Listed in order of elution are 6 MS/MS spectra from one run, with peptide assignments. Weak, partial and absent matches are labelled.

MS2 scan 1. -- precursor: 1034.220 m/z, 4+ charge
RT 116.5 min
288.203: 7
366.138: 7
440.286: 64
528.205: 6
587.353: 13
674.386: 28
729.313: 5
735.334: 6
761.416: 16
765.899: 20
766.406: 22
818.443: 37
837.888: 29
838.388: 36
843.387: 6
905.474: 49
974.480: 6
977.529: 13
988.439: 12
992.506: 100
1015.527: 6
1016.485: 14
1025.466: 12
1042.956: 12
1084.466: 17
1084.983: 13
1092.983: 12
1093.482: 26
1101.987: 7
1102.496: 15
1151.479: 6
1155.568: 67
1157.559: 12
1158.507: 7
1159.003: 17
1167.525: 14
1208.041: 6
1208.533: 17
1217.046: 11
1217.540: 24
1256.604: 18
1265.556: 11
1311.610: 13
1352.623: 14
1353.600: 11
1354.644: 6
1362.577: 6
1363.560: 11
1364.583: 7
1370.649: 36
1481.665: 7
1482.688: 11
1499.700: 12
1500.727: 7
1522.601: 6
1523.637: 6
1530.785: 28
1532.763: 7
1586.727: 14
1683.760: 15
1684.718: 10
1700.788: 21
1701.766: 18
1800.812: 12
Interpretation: QKPATETSMNTASHSLC(+57.02)EQTMVNSENTYSSGSSFPVPK at M+1
Estimated confidence: possible, 60%
Close rivals: QKPATETSMNTASHSLC(+57.02)EQTMVN(+0.98)SENTYSSGSSFPVPK, unlikely, 20%; QKPATETSMN(+0.98)TASHSLC(+57.02)EQTMVNSENTYSSGSSFPVPK, unlikely, 5%; another sequence or form, unlikely, 15%
Taxon: Homo sapiens; Precursor neutral mass: 4132.851 Da (M+1 peak)
Peak annotations under the best match:
440.286	y4
587.353	y5
674.386	y6
761.416	y7
818.443	y8
905.474	y9
992.506	y10
1155.568	y11
1256.604	y12
1370.649	y13
1499.700	y14
1586.727	y15
1700.788	y16
1016.485	y19(2+)
974.480	b9
1101.987	b20(2+)
1167.525	b21(2+)
1217.046	b22(2+)
1352.623	y13-18
1481.665	y14-18
1482.688	y14-17
1683.760	y16-17
1042.956	b19-17(2+)
1092.983	b20-18(2+)
1093.482	b20-17(2+)
1158.507	b21-18(2+)
1159.003	b21-17(2+)
1208.041	b22-18(2+)
1208.533	b22-17(2+)
1265.556	b23-17(2+)
1102.496	b20(2+) 13C
1217.540	b22(2+) 13C

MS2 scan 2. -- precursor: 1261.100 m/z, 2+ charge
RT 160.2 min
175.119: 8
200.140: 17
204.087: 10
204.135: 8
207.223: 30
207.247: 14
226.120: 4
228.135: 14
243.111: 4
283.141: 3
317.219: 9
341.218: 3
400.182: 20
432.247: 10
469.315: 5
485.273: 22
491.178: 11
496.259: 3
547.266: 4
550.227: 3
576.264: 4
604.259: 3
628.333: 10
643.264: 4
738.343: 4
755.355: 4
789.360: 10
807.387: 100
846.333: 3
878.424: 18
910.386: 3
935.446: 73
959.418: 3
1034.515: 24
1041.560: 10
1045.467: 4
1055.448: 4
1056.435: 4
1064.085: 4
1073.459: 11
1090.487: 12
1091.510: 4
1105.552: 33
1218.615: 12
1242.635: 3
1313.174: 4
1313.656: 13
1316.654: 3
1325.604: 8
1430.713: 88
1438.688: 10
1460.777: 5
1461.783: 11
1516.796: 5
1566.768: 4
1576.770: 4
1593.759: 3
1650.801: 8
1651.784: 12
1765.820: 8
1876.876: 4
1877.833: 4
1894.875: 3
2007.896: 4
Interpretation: NIGDINQDGYPDIAVGAPYDDLGK at M+1
Estimated confidence: probable, 90%
Calculated mass: 2519.1816 Da; Backbone bonds with an ion: 17 of 23; Taxon: Homo sapiens; Precursor neutral mass: 2520.185 Da (M+1 peak)
Peak annotations:
204.135	y2
317.219	y3
432.247	y4
547.266	y5
807.387	y7
878.424	y8
935.446	y9
1034.515	y10
1105.552	y11
1218.615	y12
1430.713	y14
1593.759	y15
1650.801	y16
1765.820	y17
2007.896	y19
228.135	b2
400.182	b4
755.355	b7
1090.487	b10
1316.654	y13-17
1576.770	y15-17
1876.876	y18-17
738.343	b7-17
910.386	b9-17
1073.459	b10-17
200.140	a2
226.120	GAP internal
243.111	NQ internal
341.218	IAVG internal
491.178	PYDD internal
604.259	PYDDL internal

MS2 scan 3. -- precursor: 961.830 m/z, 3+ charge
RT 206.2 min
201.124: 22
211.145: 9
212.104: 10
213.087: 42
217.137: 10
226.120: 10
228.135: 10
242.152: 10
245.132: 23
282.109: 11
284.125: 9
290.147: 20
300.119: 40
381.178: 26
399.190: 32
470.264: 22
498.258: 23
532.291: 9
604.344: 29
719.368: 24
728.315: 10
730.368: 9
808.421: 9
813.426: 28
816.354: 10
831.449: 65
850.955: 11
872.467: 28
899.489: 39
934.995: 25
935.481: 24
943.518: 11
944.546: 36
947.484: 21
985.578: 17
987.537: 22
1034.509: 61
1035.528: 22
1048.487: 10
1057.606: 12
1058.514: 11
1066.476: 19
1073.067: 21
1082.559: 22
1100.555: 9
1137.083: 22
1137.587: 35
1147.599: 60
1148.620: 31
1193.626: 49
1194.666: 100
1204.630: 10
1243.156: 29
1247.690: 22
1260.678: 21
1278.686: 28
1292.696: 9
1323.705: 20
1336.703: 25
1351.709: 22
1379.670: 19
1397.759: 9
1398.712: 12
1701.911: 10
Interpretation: PDSVVLEWRPGSTAQILSDLDLTSQR
Estimated confidence: probable, 90%
Calculated mass: 2882.4774 Da; Backbone bonds with an ion: 12 of 25; Taxon: Homo sapiens; Precursor neutral mass: 2882.468 Da
Peak annotations:
604.344	y5
719.368	y6
947.484	y8
1034.509	y9
1147.599	y10
1260.678	y11
1137.083	y20(2+)
1193.626	y21(2+)
1243.156	y22(2+)
1292.696	y23(2+)
213.087	b2
300.119	b3
399.190	b4
498.258	b5
1082.559	b9
282.109	b3-18
381.178	b4-18
470.264	a5
1137.587	y20(2+) 13C

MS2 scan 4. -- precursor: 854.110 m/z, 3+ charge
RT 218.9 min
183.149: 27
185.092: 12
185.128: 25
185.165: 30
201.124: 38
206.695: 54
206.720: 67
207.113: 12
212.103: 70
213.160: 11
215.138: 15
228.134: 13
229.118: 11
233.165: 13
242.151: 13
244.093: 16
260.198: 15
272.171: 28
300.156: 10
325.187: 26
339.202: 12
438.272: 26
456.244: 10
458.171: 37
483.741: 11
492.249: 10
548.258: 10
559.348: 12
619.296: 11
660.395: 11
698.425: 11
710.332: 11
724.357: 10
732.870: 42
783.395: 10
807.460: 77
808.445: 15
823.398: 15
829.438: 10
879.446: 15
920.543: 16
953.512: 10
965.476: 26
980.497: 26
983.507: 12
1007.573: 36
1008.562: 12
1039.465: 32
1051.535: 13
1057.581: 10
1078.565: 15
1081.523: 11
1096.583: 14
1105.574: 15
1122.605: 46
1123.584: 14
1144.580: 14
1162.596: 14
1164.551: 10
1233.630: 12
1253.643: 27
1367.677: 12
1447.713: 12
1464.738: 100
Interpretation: (+42.01)-LC(+57.02)NKPIQSLPNMDSIFSEALLK
Estimated confidence: confident, 99%
Calculated mass: 2559.3077 Da; Backbone bonds with an ion: 11 of 21; Taxon: Homo sapiens; Precursor neutral mass: 2559.308 Da
Peak annotations:
260.198	y2
660.395	y6
807.460	y7
920.543	y8
1007.573	y9
1122.605	y10
1253.643	y11
1367.677	y12
1464.738	y13
732.870	y13(2+)
953.512	y17(2+)
983.507	b8
492.249	b8(2+)
1096.583	b9
1105.574	y10-17
1447.713	y13-17
724.357	y13-17(2+)
1057.581	y19-17(2+)
879.446	b7-17
965.476	b8-18
483.741	b8-17(2+)
1078.565	b9-18
325.187	LPN internal
339.202	PIQ internal
458.171	PNMD internal

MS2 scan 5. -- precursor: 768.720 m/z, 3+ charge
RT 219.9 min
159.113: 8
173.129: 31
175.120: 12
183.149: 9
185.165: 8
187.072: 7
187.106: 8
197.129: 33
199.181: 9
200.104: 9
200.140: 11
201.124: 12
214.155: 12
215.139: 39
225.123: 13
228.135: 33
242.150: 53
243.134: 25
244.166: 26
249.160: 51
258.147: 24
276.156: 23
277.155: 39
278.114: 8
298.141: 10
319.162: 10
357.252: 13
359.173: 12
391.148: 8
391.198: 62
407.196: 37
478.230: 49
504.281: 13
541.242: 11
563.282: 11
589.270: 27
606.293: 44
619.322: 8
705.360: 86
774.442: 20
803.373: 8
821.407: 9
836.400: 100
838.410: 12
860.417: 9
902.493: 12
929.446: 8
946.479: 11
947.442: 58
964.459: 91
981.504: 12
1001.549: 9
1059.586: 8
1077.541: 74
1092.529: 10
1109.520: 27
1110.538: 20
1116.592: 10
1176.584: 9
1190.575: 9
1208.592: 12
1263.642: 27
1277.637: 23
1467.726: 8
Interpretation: IYNLGTGTGYSVLQMVQAMEK at M+1
Estimated confidence: probable, 90%
Calculated mass: 2302.1337 Da; Backbone bonds with an ion: 13 of 20; Taxon: Homo sapiens; Precursor neutral mass: 2303.138 Da (M+1 peak)
Peak annotations:
276.156	y2
407.196	y3
478.230	y4
606.293	y5
705.360	y6
836.400	y7
964.459	y8
1077.541	y9
1263.642	y11
821.407	y15(2+)
277.155	b2
391.198	b3
504.281	b4
258.147	y2-18
589.270	y5-17
947.442	y8-17
860.417	b9-17
1109.520	b11-18
1208.592	b12-18
249.160	a2
159.113	SV-28 internal
187.106	SV internal
200.104	QA internal
200.140	NL-28 internal
214.155	LQ-28 internal
228.135	NL internal
242.150	LQ internal
278.114	YN internal
359.173	QMV internal

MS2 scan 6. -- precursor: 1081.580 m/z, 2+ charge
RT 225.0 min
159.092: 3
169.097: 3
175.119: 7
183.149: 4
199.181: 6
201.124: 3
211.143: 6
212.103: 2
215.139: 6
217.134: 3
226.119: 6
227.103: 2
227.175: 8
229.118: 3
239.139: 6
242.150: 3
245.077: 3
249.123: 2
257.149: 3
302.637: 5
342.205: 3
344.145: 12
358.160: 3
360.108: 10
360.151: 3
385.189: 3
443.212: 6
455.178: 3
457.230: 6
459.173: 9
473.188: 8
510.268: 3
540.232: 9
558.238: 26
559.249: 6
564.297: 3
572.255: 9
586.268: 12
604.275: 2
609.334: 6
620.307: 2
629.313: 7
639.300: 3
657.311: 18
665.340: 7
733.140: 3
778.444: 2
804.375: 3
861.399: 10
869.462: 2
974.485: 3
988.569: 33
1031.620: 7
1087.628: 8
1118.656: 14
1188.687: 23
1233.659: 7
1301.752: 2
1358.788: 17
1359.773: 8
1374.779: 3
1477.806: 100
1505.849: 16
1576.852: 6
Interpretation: (+42.01)-LTGEDVFGITVPLITSTTGAK
Estimated confidence: confident, 99%
Calculated mass: 2161.1518 Da; Backbone bonds with an ion: 12 of 20; Taxon: Homo sapiens; Precursor neutral mass: 2161.145 Da
Peak annotations:
564.297	y6
665.340	y7
778.444	y8
988.569	y10
1087.628	y11
1188.687	y12
1301.752	y13
1358.788	y14
1505.849	y15
257.149	b2
443.212	b4
558.238	b5
657.311	b6
804.375	b7
861.399	b8
974.485	b9
201.124	y2-17
239.139	b2-18
540.232	b5-18
639.300	b6-18
629.313	a6
344.145	EDV internal

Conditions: Taxonomy: Homo sapiens. Sample details: strain: OVISE; material: cultured cells; genotype: ARID1A mutant with tet-inducible wild-type ARID1A; treatment: vehicle (DMSO); time: 96 h; medium: RPMI 1640 with 10% fetal calf serum. The digesting enzyme was trypsin. Precursor fragmentation: HCD.